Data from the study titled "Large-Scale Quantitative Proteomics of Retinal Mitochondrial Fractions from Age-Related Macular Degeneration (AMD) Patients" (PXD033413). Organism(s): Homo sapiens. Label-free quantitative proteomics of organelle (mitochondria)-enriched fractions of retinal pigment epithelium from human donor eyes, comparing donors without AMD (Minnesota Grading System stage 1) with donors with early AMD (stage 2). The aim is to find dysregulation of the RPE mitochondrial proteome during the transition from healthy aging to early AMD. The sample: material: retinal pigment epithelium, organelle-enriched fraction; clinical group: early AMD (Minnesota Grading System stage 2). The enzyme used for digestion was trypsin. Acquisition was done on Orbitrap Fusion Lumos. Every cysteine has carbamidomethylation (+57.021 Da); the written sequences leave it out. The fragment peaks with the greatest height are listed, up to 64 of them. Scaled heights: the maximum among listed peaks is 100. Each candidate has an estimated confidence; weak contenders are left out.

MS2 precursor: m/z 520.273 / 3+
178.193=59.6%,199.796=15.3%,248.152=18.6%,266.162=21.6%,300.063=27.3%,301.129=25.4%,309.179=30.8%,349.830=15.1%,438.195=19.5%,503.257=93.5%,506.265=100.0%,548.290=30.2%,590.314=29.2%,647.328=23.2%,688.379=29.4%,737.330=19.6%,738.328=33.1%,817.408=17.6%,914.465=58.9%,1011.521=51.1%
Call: HKNPAPPEGKPSSGR
Reliability: firm, 99%
Other possibilities: n/a
Modified residues: none | Molecular formula: C66H107N23O21 | Theoretical neutral mass: 1557.8012 Da | Explained intensity: 66% | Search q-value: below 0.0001 | Taxon: Homo sapiens | Neutral mass: 1557.797 Da | Residues whose order the peaks leave open: H1-K2, P4-A5, G9-K10, P11-R15
Assignments: y5+ (503.257) | y7+ +GK (688.379) | y8+ +E (817.408) | y9+ +P (914.465) | y10+ +P (1011.521) | y10++ (506.265) | y12++ +PA (590.314) | y13++ +N (647.328) | b2+ +HK (266.162) | b5+ +NPA (548.290) | b2-H2O+ (248.152)